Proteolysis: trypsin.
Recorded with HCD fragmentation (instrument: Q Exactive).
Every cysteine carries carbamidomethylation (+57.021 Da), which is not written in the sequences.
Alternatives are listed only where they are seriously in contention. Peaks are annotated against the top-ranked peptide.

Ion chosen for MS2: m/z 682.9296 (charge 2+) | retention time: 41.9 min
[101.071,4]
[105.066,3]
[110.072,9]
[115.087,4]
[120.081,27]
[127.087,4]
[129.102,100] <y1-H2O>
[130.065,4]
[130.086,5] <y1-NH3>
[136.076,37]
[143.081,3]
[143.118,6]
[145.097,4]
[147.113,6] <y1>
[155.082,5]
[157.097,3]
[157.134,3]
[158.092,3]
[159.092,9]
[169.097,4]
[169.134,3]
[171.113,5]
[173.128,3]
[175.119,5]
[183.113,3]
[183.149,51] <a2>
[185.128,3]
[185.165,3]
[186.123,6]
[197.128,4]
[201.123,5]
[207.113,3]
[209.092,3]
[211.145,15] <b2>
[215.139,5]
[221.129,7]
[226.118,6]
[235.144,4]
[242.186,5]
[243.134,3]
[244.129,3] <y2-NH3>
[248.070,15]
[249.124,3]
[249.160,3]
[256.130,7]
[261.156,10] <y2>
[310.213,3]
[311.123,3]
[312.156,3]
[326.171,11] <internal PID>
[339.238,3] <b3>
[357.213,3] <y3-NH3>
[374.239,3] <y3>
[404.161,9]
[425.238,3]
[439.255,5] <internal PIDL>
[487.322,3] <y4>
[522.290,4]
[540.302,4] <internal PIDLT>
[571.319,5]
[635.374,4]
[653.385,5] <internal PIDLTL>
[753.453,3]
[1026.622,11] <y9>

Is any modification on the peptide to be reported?
No, none.

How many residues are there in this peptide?
It contains 12 residues.

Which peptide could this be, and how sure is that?
- PIKPIDLTLLNK [0.99]

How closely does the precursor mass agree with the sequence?
Using the theoretical m/z of 682.9292, one obtains an error of +0.6 ppm.